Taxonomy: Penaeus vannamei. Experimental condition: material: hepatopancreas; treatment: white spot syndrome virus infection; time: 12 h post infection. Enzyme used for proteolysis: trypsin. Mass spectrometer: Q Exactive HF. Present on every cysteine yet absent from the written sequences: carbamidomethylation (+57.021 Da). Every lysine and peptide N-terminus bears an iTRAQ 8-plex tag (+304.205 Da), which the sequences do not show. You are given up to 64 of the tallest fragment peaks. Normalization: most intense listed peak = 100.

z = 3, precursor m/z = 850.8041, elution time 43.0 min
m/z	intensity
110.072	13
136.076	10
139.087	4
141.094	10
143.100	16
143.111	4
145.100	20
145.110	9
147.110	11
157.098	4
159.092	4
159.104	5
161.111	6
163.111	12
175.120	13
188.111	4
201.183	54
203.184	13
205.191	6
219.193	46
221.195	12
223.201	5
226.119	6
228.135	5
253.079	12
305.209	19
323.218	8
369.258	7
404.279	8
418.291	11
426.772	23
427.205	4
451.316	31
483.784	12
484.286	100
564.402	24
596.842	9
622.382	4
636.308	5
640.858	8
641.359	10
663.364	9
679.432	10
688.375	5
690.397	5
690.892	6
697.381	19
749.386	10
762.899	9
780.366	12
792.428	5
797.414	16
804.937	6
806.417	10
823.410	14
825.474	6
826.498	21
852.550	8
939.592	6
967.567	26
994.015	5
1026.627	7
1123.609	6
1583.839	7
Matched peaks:
y1 451.316
y2 564.402
y3 679.432
y4 826.498
y5 939.592
y6 1026.627
y11 1583.839
y11++ 792.428
b1++ 369.258
b2 852.550
b2++ 426.772
b3 967.567
b3++ 484.286
b5++ 596.842
b7++ 697.381
b8++ 762.899
b9++ 806.417
b12++ 994.015
b7-H2O++ 688.375
b9-H2O++ 797.414
int PQ 226.119
Likeliest peptide: KDDPQSNMSIFDLK
Conf.: high, 99%
Other candidates: none
Calculated monoisotopic mass: 2549.3928 Da; Explained intensity: 43%; Bonds covered: 11 of 13; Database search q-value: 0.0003; Protein: Cytochrome P450 2L1 (C7M84_006579, A0A423TEL4); Organism: Penaeus vannamei; Observed mass: 2549.390 Da; Order taken from the database: P4-Q5, S6-N7